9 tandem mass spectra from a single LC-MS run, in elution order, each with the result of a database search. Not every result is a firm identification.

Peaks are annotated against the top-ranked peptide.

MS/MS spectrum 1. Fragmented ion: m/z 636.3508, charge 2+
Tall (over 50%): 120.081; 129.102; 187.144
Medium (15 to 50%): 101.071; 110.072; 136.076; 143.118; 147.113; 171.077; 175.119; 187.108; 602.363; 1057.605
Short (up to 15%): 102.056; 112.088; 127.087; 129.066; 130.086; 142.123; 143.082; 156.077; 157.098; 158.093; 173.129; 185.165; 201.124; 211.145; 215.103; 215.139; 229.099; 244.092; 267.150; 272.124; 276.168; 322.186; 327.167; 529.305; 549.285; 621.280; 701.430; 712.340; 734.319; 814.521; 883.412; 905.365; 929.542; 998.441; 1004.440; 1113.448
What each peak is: {"y1 +R": 175.12, "y5": 602.36, "y6 +V": 701.43, "y7 +L": 814.52, "y8 +D": 929.54, "y10 +GA": 1057.61, "y10 2+": 529.31, "b2 +DV": 215.10, "b3 +G": 272.12, "y1-NH3": 158.09, "a2": 187.11, "int. GAD": 244.09, "immonium E": 102.06, "immonium R-NH3": 112.09}
Putative IDs:
#1 DVGADLVGKIER: confident
Mass error: -0.8 ppm
Bond coverage: 7 of 11
Peptide ends: one end was not made by the enzyme

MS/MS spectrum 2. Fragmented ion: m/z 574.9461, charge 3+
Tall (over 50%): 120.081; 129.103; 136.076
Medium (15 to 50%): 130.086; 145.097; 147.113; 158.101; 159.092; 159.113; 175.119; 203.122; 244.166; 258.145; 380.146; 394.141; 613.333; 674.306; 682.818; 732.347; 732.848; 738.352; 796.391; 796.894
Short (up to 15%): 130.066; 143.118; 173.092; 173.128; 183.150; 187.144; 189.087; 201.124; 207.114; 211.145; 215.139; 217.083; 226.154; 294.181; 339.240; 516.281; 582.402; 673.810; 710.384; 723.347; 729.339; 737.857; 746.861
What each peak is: {"y1 +K": 147.11, "y5": 516.28, "y6 +P": 613.33, "y7 +P": 710.38, "y13 2+": 746.86, "y14 2+ +V": 796.39, "y1-H2O": 129.10, "y1-NH3": 130.09, "y3-NH3 2+": 173.09, "y13-H2O 2+": 737.86, "y13-NH3 2+": 738.35, "a2": 203.12, "immonium F": 120.08, "y14 2+ iso1": 796.89}
Putative IDs:
#1 MVQNFELLPPPGQSK with a calcium ion in place of two protons (+37.947 Da); the site is not settled: fairly confident

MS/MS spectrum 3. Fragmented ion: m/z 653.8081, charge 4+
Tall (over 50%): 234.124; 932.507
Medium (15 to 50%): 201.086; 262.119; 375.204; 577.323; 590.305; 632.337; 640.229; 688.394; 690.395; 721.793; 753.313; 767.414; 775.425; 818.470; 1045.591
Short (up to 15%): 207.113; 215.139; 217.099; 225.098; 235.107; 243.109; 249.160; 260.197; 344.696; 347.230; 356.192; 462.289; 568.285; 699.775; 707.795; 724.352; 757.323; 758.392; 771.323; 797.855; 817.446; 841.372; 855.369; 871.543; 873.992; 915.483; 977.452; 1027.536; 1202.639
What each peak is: {"y2 +IK": 260.20, "y4 +TT": 462.29, "y6 +PE": 688.39, "y6 2+": 344.70, "y7 +S": 775.43, "y18 2+": 977.45, "b2 +FS": 235.11, "b7": 758.39, "b13 2+": 721.79, "b14 2+ +V": 771.32, "b16 2+ +PA": 855.37, "b2-H2O": 217.10, "a2": 207.11}
Putative IDs:
#1 FSLSHSVMMGPTEVPAQSPETTIK plus a potassium ion in place of a proton (+37.956 Da), site not determined: tentative

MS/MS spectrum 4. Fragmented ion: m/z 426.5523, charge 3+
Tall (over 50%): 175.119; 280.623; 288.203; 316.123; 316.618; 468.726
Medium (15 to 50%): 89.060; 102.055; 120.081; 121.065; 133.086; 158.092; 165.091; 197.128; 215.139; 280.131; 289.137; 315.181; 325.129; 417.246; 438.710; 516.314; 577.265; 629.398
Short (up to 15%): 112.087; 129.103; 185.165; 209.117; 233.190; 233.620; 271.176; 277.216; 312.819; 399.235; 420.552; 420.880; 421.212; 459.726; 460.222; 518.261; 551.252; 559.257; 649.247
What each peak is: {"y1 +R": 175.12, "y2 +L": 288.20, "y3 +E": 417.25, "y4 +V": 516.31, "y5 +I": 629.40, "y8 2+ +PGD(+37.95)": 468.73, "y8 3+": 312.82, "y9 2+ +V": 518.26, "b6": 649.25, "y1-NH3": 158.09, "y2-NH3": 271.18, "y3-H2O": 399.24, "y8-H2O 2+": 459.73, "a1": 102.06, "a2": 215.14, "precursor-H2O 3+": 420.55, "precursor-NH3 3+": 420.88, "immonium R-NH3": 112.09, "precursor-NH3 3+ iso1": 421.21}
Putative IDs:
#1 ELVPGDIVELR, carrying a calcium ion in place of two protons (+37.947 Da) at an undetermined site: fairly confident

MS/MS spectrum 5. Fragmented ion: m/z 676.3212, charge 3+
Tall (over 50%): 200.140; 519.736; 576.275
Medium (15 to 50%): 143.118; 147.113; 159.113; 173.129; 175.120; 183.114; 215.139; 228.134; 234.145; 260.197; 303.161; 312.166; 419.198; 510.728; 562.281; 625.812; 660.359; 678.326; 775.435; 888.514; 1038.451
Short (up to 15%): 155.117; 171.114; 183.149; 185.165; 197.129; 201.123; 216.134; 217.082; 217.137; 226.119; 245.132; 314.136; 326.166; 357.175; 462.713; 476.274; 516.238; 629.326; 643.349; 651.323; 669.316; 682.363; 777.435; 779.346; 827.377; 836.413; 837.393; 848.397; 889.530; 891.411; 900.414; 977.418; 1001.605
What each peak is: {"y1 +K": 147.11, "y2 +S": 234.15, "y4 +EI": 476.27, "y6 +PS": 660.36, "y13 2+": 678.33, "y15 2+ +SD": 779.35, "y17 2+ +EI": 900.41, "b2 +NL": 228.13, "b3 +E": 357.18, "y2-H2O": 216.13, "y12-H2O 2+": 625.81, "y13-H2O 2+": 669.32, "y16-NH3 2+": 827.38, "y17-H2O 2+": 891.41, "a2": 200.14, "int. PSE": 314.14}
Putative IDs:
#1 NLEISDSGLTGEIPSEISK plus a calcium ion in place of two protons (+37.947 Da), site not determined: tentative

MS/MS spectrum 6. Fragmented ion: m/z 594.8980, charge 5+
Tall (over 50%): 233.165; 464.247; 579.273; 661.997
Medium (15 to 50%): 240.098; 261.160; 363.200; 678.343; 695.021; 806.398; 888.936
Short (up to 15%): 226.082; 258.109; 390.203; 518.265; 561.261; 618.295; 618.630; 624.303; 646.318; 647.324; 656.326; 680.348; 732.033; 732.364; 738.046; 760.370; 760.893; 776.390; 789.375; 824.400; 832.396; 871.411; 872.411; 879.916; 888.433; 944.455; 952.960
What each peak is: {"y3 +STR": 363.20, "y4 +T": 464.25, "y5 +D": 579.27, "y6 +V": 678.34, "y7 +Q": 806.40, "y15 3+": 624.30, "y16 3+ +L": 662.00, "y17 3+ +V": 695.02, "b2 +FL": 261.16, "b3 +E": 390.20, "b4 +Q": 518.27, "b5 +Q": 646.32, "b6 +N": 760.37, "y5-H2O": 561.26, "y7-NH3": 789.38, "a2": 233.17, "a6": 732.36, "int. EQ-H2O": 240.10, "int. EQ": 258.11}
Putative IDs:
#1 FLEQQNQVLQTKWELLQQVDTSTR with a calcium ion in place of two protons (+37.947 Da); the site is not settled: fairly confident

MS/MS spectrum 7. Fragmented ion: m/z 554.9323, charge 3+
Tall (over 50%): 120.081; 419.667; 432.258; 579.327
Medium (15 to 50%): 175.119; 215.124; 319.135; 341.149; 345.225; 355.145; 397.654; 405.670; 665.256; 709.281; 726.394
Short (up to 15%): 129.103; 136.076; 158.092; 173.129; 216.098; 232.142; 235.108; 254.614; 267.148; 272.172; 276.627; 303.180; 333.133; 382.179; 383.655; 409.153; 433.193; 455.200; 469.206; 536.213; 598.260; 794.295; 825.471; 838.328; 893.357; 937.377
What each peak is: {"y1 +R": 175.12, "y2 +G": 232.14, "y3 +I": 345.23, "y4 +S": 432.26, "y5 +F": 579.33, "y6 +F": 726.39, "y7 +V": 825.47, "b2 +TN": 216.10, "b6": 709.28, "b7 +E": 838.33, "y1-NH3": 158.09, "int. FS": 235.11, "int. FFS": 382.18, "immonium F": 120.08}
Putative IDs:
#1 TNLNVEEVFFSIGR and a calcium ion in place of two protons (+37.947 Da), position not fixed by the fragments: fairly confident

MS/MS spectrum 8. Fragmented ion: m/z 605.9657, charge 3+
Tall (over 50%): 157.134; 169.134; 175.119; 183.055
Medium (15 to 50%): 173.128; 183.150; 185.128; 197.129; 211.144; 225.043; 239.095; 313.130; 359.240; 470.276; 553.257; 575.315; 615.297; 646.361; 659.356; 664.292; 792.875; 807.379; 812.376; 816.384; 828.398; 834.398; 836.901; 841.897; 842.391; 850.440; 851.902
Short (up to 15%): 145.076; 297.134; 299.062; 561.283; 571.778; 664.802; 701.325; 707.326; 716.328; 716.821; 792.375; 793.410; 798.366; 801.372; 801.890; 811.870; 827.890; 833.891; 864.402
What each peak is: {"y1 +R": 175.12, "y3 +AL": 359.24, "y5 +SE": 575.32, "y6 +A": 646.36, "y7 +F": 793.41, "y8 +G": 850.44, "y11 2+ +VIE(+37.95)": 615.30, "y13 2+ +SD": 716.33, "y15 2+ +SI": 816.38, "y16 2+ +A": 851.90, "b2 +IA": 185.13, "y4-H2O": 470.28, "y12-NH3 2+": 664.29, "y13-H2O 2+": 707.33, "y15-H2O 2+": 807.38, "a2": 157.13}
Putative IDs:
#1 IASISDVIEGFASEALR + a calcium ion in place of two protons (+37.947 Da) (site open): fairly confident

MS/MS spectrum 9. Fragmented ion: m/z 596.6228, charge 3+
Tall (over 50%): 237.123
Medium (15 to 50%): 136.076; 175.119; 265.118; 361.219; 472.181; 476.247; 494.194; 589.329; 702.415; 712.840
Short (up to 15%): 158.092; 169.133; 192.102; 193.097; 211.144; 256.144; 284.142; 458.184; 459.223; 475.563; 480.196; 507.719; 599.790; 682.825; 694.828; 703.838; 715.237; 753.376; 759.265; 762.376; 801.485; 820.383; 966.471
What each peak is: {"y1 +R": 175.12, "y3 +SV": 361.22, "y4 +D": 476.25, "y5 +I": 589.33, "y6 +L": 702.42, "y7 +V": 801.49, "y10 2+ +MVE(+37.95)": 599.79, "y12 2+ +PE": 712.84, "y12 3+": 475.56, "y13 2+ +V": 762.38, "b2 +TY": 265.12, "b7": 820.38, "y1-NH3": 158.09, "y4-NH3": 459.22, "y12-H2O 2+": 703.84, "y13-H2O 2+": 753.38, "a2": 237.12, "immonium Y": 136.08}
Putative IDs:
#1 TYVPEMVEVLIDSVR with a calcium ion in place of two protons (+37.947 Da) (unlocalised): fairly confident

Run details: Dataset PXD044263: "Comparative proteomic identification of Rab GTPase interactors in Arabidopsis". The sample was taken from Arabidopsis thaliana. Recorded for this sample: strain: Col-0; material: roots; treatment: naphthyl acetic acid; dose: 5 µM; time: 3 days after treatment (17 days growth); medium: 0.3x Murashige and Skoog, 1% sucrose, liquid; extract: anti-GFP co-immunoprecipitation of crosslinked microsomes. Proteolysis was carried out with trypsin. For these measurements the instrument was Q Exactive.